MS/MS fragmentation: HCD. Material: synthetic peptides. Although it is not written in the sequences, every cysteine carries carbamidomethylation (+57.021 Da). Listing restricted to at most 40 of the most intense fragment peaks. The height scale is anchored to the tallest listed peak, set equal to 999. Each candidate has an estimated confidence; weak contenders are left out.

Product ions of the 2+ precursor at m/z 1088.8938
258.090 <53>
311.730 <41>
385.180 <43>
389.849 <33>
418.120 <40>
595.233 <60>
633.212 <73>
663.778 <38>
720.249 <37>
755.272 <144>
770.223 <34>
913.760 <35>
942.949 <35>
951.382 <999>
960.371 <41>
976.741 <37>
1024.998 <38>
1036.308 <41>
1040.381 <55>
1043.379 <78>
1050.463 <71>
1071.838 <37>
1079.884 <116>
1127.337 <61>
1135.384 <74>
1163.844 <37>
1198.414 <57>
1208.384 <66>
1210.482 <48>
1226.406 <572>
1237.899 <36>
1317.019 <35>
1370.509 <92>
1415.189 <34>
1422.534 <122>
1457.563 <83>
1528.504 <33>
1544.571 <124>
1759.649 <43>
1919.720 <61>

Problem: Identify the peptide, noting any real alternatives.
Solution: PCCSQSSCCVPVCCQCK
Confidence: 99%

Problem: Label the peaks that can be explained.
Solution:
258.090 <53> [b2]
311.730 <41> [unknown]
385.180 <43> [unknown]
389.849 <33> [unknown]
418.120 <40> [b3]
595.233 <60> [y4]
633.212 <73> [b5]
663.778 <38> [unknown]
720.249 <37> [b6]
755.272 <144> [y5]
770.223 <34> [unknown]
913.760 <35> [unknown]
942.949 <35> [unknown]
951.382 <999> [y7]
960.371 <41> [y15++]
976.741 <37> [unknown]
1024.998 <38> [unknown]
1036.308 <41> [unknown]
1040.381 <55> [y16++]
1043.379 <78> [unknown]
1050.463 <71> [y8]
1071.838 <37> [unknown]
1079.884 <116> [precursor-H2O++]
1127.337 <61> [b9]
1135.384 <74> [unknown]
1163.844 <37> [unknown]
1198.414 <57> [a10]
1208.384 <66> [b10-H2O]
1210.482 <48> [y9]
1226.406 <572> [b10]
1237.899 <36> [unknown]
1317.019 <35> [unknown]
1370.509 <92> [y10]
1415.189 <34> [unknown]
1422.534 <122> [b12]
1457.563 <83> [y11]
1528.504 <33> [unknown]
1544.571 <124> [y12]
1759.649 <43> [y14]
1919.720 <61> [y15]

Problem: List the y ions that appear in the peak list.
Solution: y4, y5, y7, y8, y9, y10, y11, y12, y14, y15 and y16.

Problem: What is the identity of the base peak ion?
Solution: m/z 951.382: y7, the last 7 residues (PVCCQCK), charge 1+.

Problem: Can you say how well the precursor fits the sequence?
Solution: Theory gives m/z 1088.8951; the error is then -1.2 ppm.

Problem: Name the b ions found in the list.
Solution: b2, b3, b5, b6, b9, b10 and b12.